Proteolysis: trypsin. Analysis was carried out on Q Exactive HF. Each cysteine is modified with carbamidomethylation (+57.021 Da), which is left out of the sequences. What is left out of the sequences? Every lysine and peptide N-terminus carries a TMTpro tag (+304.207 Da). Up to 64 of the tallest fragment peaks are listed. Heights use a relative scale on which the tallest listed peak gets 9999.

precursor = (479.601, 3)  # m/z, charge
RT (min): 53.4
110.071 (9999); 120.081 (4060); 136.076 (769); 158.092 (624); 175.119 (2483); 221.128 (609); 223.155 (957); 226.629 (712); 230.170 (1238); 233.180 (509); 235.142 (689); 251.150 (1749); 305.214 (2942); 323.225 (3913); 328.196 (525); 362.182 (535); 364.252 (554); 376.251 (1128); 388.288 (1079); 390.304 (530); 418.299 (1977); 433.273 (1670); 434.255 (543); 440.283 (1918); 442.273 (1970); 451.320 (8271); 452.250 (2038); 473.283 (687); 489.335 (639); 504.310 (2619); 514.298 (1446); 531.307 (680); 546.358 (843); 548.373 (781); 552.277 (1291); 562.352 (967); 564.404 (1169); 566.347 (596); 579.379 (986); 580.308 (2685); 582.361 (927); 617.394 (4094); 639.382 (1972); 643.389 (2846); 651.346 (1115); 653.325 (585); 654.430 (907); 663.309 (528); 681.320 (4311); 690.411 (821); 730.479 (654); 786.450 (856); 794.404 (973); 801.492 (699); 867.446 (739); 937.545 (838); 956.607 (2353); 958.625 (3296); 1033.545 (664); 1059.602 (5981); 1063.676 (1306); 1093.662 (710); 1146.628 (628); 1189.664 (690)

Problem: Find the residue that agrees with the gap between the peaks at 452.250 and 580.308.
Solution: The distance between the peaks is 128.058, which fits the residue mass of glutamine (Q), 128.059.

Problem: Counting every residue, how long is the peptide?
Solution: Length: 7 residues.

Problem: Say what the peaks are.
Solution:
451.320,y1 +K
582.361,y2 +M
639.382,y3 +G
786.450,y4 +F
452.250,b1 +M[Oxidation]
580.308,b2 +Q
651.346,b3 +A
120.081,immonium F
305.214,cleaved tag

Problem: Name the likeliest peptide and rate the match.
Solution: M[Oxidation]QAFGMK
Certainty: almost certain

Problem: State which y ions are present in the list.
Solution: y1, y2, y3 and y4.

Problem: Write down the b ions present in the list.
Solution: b1, b2 and b3.

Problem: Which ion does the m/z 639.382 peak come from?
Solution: What appears at m/z 639.382 is y3, namely the last 3 residues (GMK), charge 1+.

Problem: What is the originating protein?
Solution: D-3-phosphoglycerate dehydrogenase (Phgdh, O08651), residues 164 to 170.